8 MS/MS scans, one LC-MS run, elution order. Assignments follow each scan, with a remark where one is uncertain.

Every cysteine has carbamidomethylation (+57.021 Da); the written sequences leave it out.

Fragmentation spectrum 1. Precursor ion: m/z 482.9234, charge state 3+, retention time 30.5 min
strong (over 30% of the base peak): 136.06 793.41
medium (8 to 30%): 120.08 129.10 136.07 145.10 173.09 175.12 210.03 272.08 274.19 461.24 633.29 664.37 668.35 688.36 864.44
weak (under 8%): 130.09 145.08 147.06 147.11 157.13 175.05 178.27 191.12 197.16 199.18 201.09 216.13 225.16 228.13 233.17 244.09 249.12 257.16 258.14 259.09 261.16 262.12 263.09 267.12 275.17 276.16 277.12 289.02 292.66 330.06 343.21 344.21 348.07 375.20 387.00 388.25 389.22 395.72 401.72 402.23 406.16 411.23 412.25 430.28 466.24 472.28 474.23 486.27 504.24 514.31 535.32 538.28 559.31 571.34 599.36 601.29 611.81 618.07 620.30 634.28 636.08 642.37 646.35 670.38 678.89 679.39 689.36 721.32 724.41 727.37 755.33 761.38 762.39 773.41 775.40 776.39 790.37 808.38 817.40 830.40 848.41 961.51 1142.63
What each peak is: none
Proposed sequence: unknown

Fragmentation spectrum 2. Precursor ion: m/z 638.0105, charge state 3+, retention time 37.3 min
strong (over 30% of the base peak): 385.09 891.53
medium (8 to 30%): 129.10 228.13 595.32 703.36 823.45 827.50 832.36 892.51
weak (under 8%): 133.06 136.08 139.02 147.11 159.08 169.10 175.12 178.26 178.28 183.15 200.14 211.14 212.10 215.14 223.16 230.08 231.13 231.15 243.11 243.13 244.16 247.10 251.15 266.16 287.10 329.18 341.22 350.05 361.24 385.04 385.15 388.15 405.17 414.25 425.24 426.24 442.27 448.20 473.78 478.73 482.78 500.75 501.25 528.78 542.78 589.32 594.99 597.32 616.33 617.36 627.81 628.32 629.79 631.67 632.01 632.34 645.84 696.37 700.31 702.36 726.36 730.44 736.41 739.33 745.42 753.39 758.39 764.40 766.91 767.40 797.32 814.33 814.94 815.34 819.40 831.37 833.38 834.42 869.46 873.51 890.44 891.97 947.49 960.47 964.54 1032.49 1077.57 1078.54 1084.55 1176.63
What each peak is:
- 175.12: y1+
- 617.36: y5+
- 730.44: y6+
- 827.50: y7+
- 414.25: y7++
- 964.54: y8+
- 482.78: y8++
- 1176.63: y10+
- 645.84: y11++
- 766.91: y13++
- 823.45: y14++
- 891.97: y15++
- 266.16: b2+
- 947.49: b8+
- 1084.55: b9+
- 542.78: b9++
- 473.78: y8-H2O++
- 758.39: y13-NH3++
- 814.94: y14-NH3++
- 361.24: b3-H2O+
- 753.39: b13-NH3++
- 632.01: p-NH3+++
Proposed sequence: KHLEINPDHPIVETLR selected as M+1 (low, 55%)

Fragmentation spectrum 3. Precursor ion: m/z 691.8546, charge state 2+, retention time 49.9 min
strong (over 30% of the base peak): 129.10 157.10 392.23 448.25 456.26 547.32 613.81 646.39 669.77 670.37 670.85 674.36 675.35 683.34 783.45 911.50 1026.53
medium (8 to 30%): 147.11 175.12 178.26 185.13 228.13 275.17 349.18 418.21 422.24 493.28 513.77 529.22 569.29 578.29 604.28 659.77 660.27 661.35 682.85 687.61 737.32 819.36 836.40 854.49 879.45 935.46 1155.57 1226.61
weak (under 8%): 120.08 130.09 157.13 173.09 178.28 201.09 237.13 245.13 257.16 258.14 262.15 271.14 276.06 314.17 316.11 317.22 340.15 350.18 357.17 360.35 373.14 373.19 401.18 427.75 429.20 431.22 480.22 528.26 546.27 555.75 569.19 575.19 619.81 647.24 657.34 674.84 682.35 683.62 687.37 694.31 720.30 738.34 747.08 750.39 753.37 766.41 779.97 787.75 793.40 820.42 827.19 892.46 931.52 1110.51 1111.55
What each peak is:
- 175.12: y1+
- 262.15: y2+
- 349.18: y3+
- 448.25: y4+
- 547.32: y5+
- 646.39: y6+
- 783.45: y7+
- 392.23: y7++
- 854.49: y8+
- 427.75: y8++
- 911.50: y9+
- 456.26: y9++
- 1026.53: y10+
- 513.77: y10++
- 1155.57: y11+
- 578.29: y11++
- 1226.61: y12+
- 613.81: y12++
- 157.10: b1+
- 228.13: b2+
- 357.17: b3+
- 529.22: b5+
- 737.32: b7+
- 836.40: b8+
- 935.46: b9+
- 245.13: y2-NH3+
- 431.22: y4-NH3+
- 569.29: y11-H2O++
- 129.10: a1+
- 682.85: p-H2O++
- 683.34: p-NH3++
- 173.09: internal AE-CO
- 201.09: internal AE
- 237.13: internal HV
- 316.11: internal AED
- 373.14: internal AEDG
Proposed sequence: (carb)-LAEDGAHVVVSSR (medium, 80%)

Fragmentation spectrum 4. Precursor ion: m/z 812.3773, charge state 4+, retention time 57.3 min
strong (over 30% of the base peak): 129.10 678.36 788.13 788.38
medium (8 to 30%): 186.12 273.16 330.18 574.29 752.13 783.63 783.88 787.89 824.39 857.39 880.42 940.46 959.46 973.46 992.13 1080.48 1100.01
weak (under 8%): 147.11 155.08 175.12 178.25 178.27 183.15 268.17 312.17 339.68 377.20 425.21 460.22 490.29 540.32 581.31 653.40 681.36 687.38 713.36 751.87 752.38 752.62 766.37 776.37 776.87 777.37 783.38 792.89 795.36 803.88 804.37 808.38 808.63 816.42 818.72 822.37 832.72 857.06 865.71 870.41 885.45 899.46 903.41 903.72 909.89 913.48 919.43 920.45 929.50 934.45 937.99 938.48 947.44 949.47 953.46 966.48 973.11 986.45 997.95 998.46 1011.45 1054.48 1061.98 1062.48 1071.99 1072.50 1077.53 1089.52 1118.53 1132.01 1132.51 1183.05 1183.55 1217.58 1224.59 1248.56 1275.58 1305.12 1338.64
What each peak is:
- 175.12: y1+
- 425.21: y3+
- 581.31: y5+
- 678.36: y6+
- 339.68: y6++
- 880.42: y8+
- 1011.45: y9+
- 973.11: y24+++
- 992.13: y25+++
- 273.16: b3+
- 330.18: b4+
- 540.32: b6+
- 653.40: b7+
- 913.48: b9+
- 937.99: b16++
- 966.48: b17++
- 1118.53: b19++
- 818.72: b21+++
- 857.06: b22+++
- 776.37: y7-NH3+
- 1080.48: y10-H3PO4+
- 947.44: y16-H3PO4++
- 997.95: y17-H3PO4++
- 1061.98: y18-H3PO4++
- 1183.05: y20-H3PO4++
- 1248.56: y21-H3PO4++
- 1305.12: y22-H3PO4++
- 312.17: b4-H2O+
- 787.89: p-H3PO4++++
- 268.17: internal GPI
- 788.13: p-H3PO4++++ isotope
- 788.38: p-H3PO4++++ 2nd isotope
- 1062.48: y18-H3PO4++ isotope
- 1183.55: y20-H3PO4++ isotope
Proposed sequence: SGKGPILMELQTYRYHGHS(ph)MSDPGVSYR (fairly high, 95%)
Elemental formula: C138H213N40O45PS2
From protein: Pyruvate dehydrogenase E1 component subunit alpha, somatic form, mitochondrial (Pdha1, P35486)
Position in protein: 275-302

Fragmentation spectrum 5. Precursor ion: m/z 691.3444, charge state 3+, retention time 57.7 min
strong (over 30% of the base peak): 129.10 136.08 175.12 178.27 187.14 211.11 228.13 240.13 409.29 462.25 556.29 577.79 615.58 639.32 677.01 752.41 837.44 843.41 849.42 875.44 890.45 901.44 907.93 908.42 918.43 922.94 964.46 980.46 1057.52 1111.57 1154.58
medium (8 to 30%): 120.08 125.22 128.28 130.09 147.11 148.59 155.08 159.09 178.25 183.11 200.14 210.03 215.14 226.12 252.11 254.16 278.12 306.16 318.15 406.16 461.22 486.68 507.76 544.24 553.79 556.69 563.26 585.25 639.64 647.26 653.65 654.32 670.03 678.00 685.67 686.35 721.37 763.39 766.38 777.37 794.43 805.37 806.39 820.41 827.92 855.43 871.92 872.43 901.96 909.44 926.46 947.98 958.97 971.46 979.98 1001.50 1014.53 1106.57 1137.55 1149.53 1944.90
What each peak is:
- 175.12: y1+
- 306.16: y2+
- 462.25: y4+
- 837.44: y7+
- 1057.52: y9+
- 1154.58: y10+
- 577.79: y10++
- 849.42: y14++
- 922.94: y15++
- 979.98: y16++
- 653.65: y16+++
- 228.13: b2+
- 918.43: b7+
- 855.43: b14++
- 820.41: y7-NH3+
- 1137.55: y10-NH3+
- 971.46: y16-NH3++
- 211.11: b2-NH3+
- 763.39: b6-H2O+
- 901.44: b7-NH3+
- 875.44: b15-NH3++
- 200.14: a2+
- 890.45: a7+
- 685.67: p-NH3+++
- 318.15: internal PGY
- 120.08: immonium F
- 136.08: immonium Y
Proposed sequence: INFDKYHPGYFGK(carb)VGMR (medium, 80%)

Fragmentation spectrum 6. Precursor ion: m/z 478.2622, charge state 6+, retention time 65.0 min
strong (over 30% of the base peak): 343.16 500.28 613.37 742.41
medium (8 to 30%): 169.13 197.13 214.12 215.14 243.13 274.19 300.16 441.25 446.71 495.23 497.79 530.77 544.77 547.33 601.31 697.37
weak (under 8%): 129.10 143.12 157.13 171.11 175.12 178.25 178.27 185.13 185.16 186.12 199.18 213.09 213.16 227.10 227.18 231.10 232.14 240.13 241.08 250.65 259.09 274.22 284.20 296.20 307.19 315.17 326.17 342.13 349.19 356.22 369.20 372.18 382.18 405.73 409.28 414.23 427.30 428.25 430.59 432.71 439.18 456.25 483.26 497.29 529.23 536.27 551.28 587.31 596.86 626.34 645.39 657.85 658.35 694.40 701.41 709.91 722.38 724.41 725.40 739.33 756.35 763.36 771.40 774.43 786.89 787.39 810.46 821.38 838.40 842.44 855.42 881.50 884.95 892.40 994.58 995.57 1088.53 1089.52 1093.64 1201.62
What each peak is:
- 175.12: y1+
- 232.14: y2+
- 369.20: y3+
- 497.29: y4+
- 626.34: y5+
- 697.37: y6+
- 349.19: y6++
- 810.46: y7+
- 405.73: y7++
- 881.50: y8+
- 441.25: y8++
- 994.58: y9+
- 497.79: y9++
- 1093.64: y10+
- 547.33: y10++
- 596.86: y11++
- 645.39: y12++
- 430.59: y12+++
- 709.91: y13++
- 774.43: y14++
- 414.23: b3+
- 551.28: b4+
- 763.36: b6+
- 382.18: b6++
- 892.40: b7+
- 446.71: b7++
- 495.23: b8++
- 1088.53: b9+
- 544.77: b9++
- 1201.62: b10+
- 601.31: b10++
- 657.85: b11++
- 722.38: b12++
- 786.89: b13++
- 884.95: b15++
- 284.20: internal VLA
- 296.20: internal PVV
- 326.17: internal EPV
- 342.13: internal PDE
- 356.22: internal LLE
- 372.18: internal LEE
- 409.28: internal PVVL
- 439.18: internal PDEP
- 658.35: b11++ isotope
- 787.39: b13++ isotope
Proposed sequence: AWRHPDEPVLLEEPVVLALAEKHGR selected as M+3 (high, 99%)
Elemental formula: C130H205N37O36
From protein: Aldo-keto reductase family 1 member A1 (Akr1a1, Q9JII6)
Position in protein: 219-243

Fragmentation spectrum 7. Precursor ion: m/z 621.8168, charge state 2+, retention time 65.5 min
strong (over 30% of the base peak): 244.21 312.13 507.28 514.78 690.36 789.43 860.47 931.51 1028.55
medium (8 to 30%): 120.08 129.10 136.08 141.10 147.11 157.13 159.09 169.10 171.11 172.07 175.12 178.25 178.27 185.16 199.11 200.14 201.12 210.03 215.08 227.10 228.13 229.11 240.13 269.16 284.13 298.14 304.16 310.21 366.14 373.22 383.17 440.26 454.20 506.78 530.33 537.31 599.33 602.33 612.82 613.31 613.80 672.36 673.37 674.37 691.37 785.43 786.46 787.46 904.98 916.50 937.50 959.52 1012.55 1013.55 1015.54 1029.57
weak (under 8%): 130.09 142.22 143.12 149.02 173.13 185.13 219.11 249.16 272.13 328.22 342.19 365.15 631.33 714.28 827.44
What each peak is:
- 175.12: y1+
- 304.16: y2+
- 530.33: y4+
- 690.36: y5+
- 789.43: y6+
- 860.47: y7+
- 931.51: y8+
- 1028.55: y9+
- 514.78: y9++
- 215.08: b2+
- 312.13: b3+
- 383.17: b4+
- 454.20: b5+
- 365.15: b4-H2O+
- 366.14: b4-NH3+
- 284.13: a3+
- 613.31: p-NH3++
- 141.10: internal PA-CO
- 143.12: internal AV-CO
- 169.10: internal PA
- 171.11: internal AV
- 240.13: internal PAA
Proposed sequence: (carb)-GNPAAVCLLER (fairly high, 90%)
Elemental formula: C51H87N17O17S
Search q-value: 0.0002

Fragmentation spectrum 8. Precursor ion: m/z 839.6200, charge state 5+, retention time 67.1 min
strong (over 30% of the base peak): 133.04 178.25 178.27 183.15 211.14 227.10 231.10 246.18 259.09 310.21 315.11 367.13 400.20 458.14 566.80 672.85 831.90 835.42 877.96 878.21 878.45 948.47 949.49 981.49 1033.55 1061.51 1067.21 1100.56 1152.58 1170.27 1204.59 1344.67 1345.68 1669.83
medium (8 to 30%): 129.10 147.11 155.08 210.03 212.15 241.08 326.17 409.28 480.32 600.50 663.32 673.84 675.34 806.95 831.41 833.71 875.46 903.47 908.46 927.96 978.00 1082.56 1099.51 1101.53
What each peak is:
- 147.11: y1+
- 246.18: y2+
- 675.34: y5+
- 903.47: y7+
- 566.80: y9++
- 1344.67: y11+
- 672.85: y11++
- 1669.83: y14+
- 835.42: y14++
- 948.47: y16++
- 1061.51: y18++
- 259.09: b2+
- 129.10: y1-H2O+
- 1345.68: y24-NH3++
- 241.08: b2-H2O+
- 458.14: b4-H2O+
- 231.10: a2+
- 310.21: internal PIV
- 315.11: internal CGP
- 326.17: internal PEV
- 409.28: internal PIVV
- 480.32: internal PIVVA
- 133.04: immonium C(cam)
Proposed sequence: EECGPLPIVVASPHGALSKEPEPEPEVPDTKLDWQDVK selected as M+1 (fairly high, 90%)
Elemental formula: C186H290N46O62S
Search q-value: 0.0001
From protein: Small ribosomal subunit protein uS5m (Mrps5, Q99N87)
Position in protein: 377-414

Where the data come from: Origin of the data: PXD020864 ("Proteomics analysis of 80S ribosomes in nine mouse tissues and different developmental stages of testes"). The analysed material came from Mus musculus. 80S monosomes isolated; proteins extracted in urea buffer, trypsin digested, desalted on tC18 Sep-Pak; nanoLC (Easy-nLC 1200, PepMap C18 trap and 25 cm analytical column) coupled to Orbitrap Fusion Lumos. The sample: material: kidney; time: adult; extract: 80S ribosome (monosome) proteins. The proteins were cleaved with trypsin. The fragmentation method was HCD, and the measurements were made on Orbitrap Fusion Lumos.